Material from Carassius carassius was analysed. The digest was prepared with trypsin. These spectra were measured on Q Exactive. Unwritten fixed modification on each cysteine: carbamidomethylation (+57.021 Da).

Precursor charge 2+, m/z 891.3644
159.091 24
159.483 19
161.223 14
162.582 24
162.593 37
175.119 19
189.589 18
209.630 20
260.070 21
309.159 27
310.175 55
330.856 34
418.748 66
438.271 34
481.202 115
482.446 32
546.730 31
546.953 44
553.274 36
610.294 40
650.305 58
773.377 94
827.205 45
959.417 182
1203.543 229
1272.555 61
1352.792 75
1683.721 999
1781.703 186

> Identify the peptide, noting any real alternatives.
[Gln->pyro-Glu]-QKDGS[Phospho]PFGEYGGWYK (prob. 99%)

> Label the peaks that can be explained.
Imm-W 159.09, y2 310.18, b5-H3PO4 481.20, y4 553.27, y5 610.29, y8 959.42, y10 1203.54, y11-H3PO4 1272.56, precursor 1781.70

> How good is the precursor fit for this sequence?
The calculated m/z is 891.3640, so the error is +0.5 ppm.

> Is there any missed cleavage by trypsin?
The number of missed sites is 1: after K2.

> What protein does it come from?
Kinesin light chain (LOC113112964, A0A6P6QMI6, Carassius auratus), residues 446 to 460; the same sequence is also encoded elsewhere (other genes: 1).

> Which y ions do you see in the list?
y2, y4, y5, y8 and y10.